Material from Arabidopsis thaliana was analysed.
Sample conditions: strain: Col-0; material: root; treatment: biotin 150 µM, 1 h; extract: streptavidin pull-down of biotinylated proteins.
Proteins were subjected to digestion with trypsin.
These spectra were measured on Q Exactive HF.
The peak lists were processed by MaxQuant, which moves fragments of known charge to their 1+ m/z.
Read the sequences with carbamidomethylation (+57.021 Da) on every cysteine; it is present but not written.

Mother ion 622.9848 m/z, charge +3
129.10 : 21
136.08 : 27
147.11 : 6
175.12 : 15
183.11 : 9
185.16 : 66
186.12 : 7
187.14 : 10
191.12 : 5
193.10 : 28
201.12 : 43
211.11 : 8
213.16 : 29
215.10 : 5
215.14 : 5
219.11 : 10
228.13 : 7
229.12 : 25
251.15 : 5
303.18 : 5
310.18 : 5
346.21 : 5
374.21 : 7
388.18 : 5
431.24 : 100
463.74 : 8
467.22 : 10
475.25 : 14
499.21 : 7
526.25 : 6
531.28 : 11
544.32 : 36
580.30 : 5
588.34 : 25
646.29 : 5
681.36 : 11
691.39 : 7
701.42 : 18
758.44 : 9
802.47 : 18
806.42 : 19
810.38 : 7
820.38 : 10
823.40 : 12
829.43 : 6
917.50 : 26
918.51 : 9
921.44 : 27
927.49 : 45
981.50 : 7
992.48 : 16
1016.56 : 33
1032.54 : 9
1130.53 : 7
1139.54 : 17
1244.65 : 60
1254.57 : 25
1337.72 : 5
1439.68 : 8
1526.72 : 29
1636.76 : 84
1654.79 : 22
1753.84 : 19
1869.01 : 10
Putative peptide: IVQSGKDFADS[+27.9949]FLGAQR - good
Modified residues: formylation on S11
Formula: C82H127N23O27
Calculated monoisotopic mass: 1865.9272 Da
Error: +2.9 ppm
Intensity explained: 49%
Bonds covered: 15 of 16
Peaks accounted for:
129.10 : 21 [n/a]
136.08 : 27 [n/a]
147.11 : 6 [n/a]
175.12 : 15 [y1]
183.11 : 9 [n/a]
185.16 : 66 [a2]
186.12 : 7 [internal GK]
187.14 : 10 [n/a]
191.12 : 5 [internal FA-CO]
193.10 : 28 [n/a]
201.12 : 43 [n/a]
211.11 : 8 [n/a]
213.16 : 29 [b2]
215.10 : 5 [n/a]
215.14 : 5 [n/a]
219.11 : 10 [internal FA]
228.13 : 7 [internal VQ]
229.12 : 25 [n/a]
251.15 : 5 [n/a]
303.18 : 5 [y2]
310.18 : 5 [n/a]
346.21 : 5 [n/a]
374.21 : 7 [y3]
388.18 : 5 [internal SGKD]
431.24 : 100 [y4]
463.74 : 8 [n/a]
467.22 : 10 [n/a]
475.25 : 14 [n/a]
499.21 : 7 [n/a]
526.25 : 6 [n/a]
531.28 : 11 [n/a]
544.32 : 36 [y5]
580.30 : 5 [n/a]
588.34 : 25 [n/a]
646.29 : 5 [n/a]
681.36 : 11 [n/a]
691.39 : 7 [y6]
701.42 : 18 [n/a]
758.44 : 9 [n/a]
802.47 : 18 [n/a]
806.42 : 19 [y7]
810.38 : 7 [n/a]
820.38 : 10 [n/a]
823.40 : 12 [n/a]
829.43 : 6 [n/a]
917.50 : 26 [n/a]
918.51 : 9 [n/a]
921.44 : 27 [y8]
927.49 : 45 [n/a]
981.50 : 7 [n/a]
992.48 : 16 [y9]
1016.56 : 33 [n/a]
1032.54 : 9 [n/a]
1130.53 : 7 [n/a]
1139.54 : 17 [y10]
1244.65 : 60 [n/a]
1254.57 : 25 [y11]
1337.72 : 5 [n/a]
1439.68 : 8 [y13]
1526.72 : 29 [y14]
1636.76 : 84 [y15-H2O]
1654.79 : 22 [y15]
1753.84 : 19 [y16]
1869.01 : 10 [n/a]